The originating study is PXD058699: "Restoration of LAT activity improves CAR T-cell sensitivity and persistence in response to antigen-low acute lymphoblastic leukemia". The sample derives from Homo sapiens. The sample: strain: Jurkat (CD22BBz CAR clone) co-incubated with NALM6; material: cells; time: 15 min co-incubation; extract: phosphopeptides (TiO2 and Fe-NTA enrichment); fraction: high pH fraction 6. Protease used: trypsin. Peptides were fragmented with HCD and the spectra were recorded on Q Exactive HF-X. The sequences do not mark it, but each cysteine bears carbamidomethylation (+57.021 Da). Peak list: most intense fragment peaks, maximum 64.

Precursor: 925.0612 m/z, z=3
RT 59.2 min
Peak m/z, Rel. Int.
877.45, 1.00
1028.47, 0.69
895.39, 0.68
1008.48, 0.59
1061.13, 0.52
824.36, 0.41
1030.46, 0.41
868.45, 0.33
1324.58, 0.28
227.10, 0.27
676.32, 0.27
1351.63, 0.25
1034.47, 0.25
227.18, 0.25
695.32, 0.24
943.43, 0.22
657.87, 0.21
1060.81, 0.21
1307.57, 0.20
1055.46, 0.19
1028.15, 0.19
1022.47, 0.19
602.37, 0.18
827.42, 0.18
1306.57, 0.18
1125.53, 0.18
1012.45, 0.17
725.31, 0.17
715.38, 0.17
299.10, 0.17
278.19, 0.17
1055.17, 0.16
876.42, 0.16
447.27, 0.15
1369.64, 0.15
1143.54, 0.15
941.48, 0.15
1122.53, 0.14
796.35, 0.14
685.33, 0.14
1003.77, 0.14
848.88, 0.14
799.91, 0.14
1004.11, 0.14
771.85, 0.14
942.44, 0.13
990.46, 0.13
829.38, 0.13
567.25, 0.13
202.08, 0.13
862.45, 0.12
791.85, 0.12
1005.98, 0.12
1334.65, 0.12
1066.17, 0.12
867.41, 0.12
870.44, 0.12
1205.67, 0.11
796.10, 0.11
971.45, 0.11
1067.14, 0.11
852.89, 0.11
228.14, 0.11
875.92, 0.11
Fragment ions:
202.08: b2
567.25: b5
676.32: y11-H2O^2
685.33: y11^2
695.32: b6
824.36: b7
829.38: y6
895.39: b8
943.43: y7
990.46: b9-H2O
1008.48: b9
1012.45: y8-H2O
1030.46: y8
1122.53: b10
1125.53: y9-H2O
1143.54: y9
1306.57: b12-H3PO4
1307.57: b12-H3PO4 iso1
1351.63: y11-H2O
1369.64: y11
Assignment: NSVHEQEAINS[Phospho]DPELSNCENFQK[Label:2H(4)]
Assignment confidence: 70%
Lower-ranked matches: NSVHEQEAINSDPELS[Phospho]NCENFQK[Label:2H(4)] 25%
The site of the modification is ambiguous.
Protein's organism: Homo sapiens
Neutral mass: 2772.162 Da